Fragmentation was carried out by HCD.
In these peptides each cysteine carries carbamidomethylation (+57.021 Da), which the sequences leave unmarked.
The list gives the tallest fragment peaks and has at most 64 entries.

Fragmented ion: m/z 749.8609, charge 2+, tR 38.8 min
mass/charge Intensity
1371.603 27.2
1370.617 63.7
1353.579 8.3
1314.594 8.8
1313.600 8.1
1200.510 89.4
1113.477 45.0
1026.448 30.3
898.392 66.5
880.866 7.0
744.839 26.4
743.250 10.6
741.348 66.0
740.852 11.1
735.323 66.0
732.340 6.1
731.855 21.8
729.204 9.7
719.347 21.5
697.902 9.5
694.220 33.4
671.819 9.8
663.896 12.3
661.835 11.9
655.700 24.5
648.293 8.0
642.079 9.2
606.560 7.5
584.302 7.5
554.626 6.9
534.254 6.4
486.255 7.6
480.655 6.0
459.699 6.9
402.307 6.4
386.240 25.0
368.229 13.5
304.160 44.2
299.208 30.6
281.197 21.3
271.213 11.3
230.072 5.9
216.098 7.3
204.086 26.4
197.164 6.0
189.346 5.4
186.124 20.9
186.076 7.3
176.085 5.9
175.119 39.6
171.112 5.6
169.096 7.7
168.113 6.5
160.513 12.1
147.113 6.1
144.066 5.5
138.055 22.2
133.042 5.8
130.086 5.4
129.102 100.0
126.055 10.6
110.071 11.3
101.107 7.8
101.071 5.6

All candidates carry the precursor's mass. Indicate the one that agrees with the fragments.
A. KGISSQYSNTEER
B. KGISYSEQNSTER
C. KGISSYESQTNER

A

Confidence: 0.99
Ion assignments: 101.071 immonium Q | 101.107 a1 | 168.113 b2-H2O | 169.096 b2-NH3 | 171.112 int GI | 175.119 y1 | 186.124 b2 | 216.098 int SQ | 271.213 a3 | 281.197 b3-H2O | 299.208 b3 | 304.160 y2 | 368.229 b4-H2O | 386.240 b4 | 534.254 y4 | 584.302 b6-NH3 | 648.293 y5 | 735.323 y6 | 740.852 p-H2O++ | 741.348 p-NH3++ | 898.392 y7 | 1026.448 y8 | 1113.477 y9 | 1200.510 y10 | 1313.600 y11 | 1314.594 y11 isotope | 1353.579 y12-NH3 | 1370.617 y12